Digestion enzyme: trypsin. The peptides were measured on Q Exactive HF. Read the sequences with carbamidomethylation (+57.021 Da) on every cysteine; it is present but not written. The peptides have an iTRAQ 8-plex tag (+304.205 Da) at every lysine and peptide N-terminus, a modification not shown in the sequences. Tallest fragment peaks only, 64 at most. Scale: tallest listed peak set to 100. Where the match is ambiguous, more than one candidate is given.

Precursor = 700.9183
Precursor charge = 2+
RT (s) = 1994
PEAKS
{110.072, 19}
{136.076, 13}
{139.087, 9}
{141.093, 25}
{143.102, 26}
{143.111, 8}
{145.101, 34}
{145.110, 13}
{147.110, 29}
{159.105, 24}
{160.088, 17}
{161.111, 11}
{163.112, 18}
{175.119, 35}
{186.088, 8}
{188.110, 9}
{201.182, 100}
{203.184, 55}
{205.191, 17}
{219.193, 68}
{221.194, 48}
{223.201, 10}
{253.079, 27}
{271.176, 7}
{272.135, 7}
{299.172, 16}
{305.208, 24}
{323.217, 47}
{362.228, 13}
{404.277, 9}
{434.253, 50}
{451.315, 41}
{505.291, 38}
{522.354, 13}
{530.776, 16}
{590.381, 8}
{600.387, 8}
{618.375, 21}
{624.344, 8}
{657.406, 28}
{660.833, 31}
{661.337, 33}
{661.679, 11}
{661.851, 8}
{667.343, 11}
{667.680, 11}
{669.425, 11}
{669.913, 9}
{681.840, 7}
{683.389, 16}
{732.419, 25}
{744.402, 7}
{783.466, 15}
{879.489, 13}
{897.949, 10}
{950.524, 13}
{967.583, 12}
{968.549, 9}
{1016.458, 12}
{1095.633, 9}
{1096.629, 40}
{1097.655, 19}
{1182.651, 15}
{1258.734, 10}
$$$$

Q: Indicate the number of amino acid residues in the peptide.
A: 7 residues long.

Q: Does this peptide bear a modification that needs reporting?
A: None to report.

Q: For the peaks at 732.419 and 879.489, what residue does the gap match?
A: The separation is 147.070, consistent with phenylalanine (F) at residue mass 147.068.

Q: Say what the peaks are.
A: {"y1": 451.315, "y2": 522.354, "y3": 669.425, "y4": 783.466, "y6": 967.583, "b1": 434.253, "b2": 505.291, "b3": 618.375, "b4": 732.419, "b5": 879.489, "b6": 950.524, "a3": 590.381}

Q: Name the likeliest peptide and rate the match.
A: EAINFAK
Match probability: 0.99
Alternative assignments: none

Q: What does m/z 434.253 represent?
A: The m/z 434.253 peak is b1, meaning the first residue (E), charge 1+.